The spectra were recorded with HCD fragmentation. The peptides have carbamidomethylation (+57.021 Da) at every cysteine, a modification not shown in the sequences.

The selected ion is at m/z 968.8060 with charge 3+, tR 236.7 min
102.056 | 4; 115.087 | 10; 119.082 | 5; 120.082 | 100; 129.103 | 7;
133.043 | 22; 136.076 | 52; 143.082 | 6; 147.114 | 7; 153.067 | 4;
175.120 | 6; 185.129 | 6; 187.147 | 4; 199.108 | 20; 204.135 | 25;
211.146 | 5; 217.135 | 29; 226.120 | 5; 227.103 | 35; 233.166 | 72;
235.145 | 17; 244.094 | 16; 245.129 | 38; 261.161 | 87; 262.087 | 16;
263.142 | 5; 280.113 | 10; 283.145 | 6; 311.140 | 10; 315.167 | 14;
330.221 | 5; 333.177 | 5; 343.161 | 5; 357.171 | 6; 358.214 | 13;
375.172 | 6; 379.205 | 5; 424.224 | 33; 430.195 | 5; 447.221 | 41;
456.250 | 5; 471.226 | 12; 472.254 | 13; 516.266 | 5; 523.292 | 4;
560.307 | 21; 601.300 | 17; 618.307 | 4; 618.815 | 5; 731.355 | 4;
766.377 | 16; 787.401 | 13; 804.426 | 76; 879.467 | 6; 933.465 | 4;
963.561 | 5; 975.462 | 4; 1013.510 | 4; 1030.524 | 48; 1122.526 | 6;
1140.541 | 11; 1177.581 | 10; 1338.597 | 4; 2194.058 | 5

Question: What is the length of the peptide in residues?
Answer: Number of residues: 26.

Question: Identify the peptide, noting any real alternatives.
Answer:
* IFYVGDAICTIAAATCFPEPFINEGK | 0.99

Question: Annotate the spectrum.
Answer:
immonium E: 102.056
int(AA-CO): 115.087
immonium F: 120.082
y1-H2O: 129.103
immonium C(cam): 133.043
immonium Y: 136.076
int(AA): 143.082
y1: 147.114
int(AI): 185.129
int(PE-CO): 199.108
y2: 204.135
int(FP-CO): 217.135
int(PE): 227.103
a2: 233.166
int(YV-CO): 235.145
int(NE): 244.094
int(FP): 245.129
b2: 261.161
int(CT): 262.087
int(YV): 263.142
int(FY-CO): 283.145
int(FY): 311.140
y3-H2O: 315.167
y3: 333.177
int(VGDA): 343.161
int(PFI): 358.214
int(ICT): 375.172
b3: 424.224
y4-NH3: 430.195
y4: 447.221
int(FPEP): 471.226
int(PFIN): 472.254
b4: 523.292
y5: 560.307
int(PFINE): 601.300
b7: 766.377
y7-NH3: 787.401
y7: 804.426
b8: 879.467
y8: 933.465
y9: 1030.524
b10-H2O: 1122.526
b10: 1140.541
y10: 1177.581

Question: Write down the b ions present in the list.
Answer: b2, b3, b4, b7, b8 and b10.

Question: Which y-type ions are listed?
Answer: y1, y2, y3, y4, y5, y7, y8, y9 and y10.

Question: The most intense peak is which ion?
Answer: The peak at m/z 120.082 comes from immonium F, that is, the immonium ion of phenylalanine.

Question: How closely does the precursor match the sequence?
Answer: theoretical_mz=968.8031; error=+3.0 ppm.